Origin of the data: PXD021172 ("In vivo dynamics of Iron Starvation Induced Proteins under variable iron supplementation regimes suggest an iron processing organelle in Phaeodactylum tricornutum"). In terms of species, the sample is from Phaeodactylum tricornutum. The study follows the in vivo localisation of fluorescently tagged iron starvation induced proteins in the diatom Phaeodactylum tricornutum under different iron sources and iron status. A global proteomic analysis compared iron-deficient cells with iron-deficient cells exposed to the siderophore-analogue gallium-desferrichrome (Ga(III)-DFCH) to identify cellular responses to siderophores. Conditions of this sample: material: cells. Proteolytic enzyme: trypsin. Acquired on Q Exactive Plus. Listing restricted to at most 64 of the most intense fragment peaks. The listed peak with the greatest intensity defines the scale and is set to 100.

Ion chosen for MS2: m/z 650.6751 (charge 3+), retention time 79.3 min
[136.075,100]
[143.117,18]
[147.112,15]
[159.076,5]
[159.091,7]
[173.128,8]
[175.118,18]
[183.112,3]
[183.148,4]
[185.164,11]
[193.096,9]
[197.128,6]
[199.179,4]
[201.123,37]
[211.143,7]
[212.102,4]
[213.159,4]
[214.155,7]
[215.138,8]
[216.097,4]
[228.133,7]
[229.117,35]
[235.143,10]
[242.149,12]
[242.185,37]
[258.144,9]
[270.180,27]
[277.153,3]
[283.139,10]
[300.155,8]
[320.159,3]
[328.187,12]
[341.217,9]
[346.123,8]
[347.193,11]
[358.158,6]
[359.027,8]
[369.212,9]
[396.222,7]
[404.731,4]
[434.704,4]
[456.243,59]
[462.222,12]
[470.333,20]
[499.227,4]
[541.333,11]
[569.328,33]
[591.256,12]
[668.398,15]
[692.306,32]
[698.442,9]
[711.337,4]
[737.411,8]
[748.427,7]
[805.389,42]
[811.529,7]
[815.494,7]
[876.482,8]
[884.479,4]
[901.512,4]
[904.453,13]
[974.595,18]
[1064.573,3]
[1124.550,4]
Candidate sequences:
1. (cam)-VLADIVSAGYVLTEDAEK (prob. 75%)
Observed mass: 1949.003 Da
Assignments: 136.075 -> immonium Y, 147.112 -> y1, 159.076 -> SA internal, 185.164 -> IV-CO internal, 197.128 -> LT-H2O internal, 201.123 -> DI-CO internal, 213.159 -> IV internal, 215.138 -> LT internal, 216.097 -> SAG internal, 229.117 -> DI internal, 242.185 -> a2, 258.144 -> y2-H2O, 270.180 -> b2, 300.155 -> LAD internal, 320.159 -> GYV internal, 328.187 -> DIV internal, 341.217 -> b3, 346.123 -> TED internal, 347.193 -> y3, 456.243 -> b4, 462.222 -> y4, 541.333 -> a5, 569.328 -> b5, 591.256 -> y5, 668.398 -> b6, 692.306 -> y6, 737.411 -> b7-H2O, 805.389 -> y7, 904.453 -> y8, 1124.550 -> y10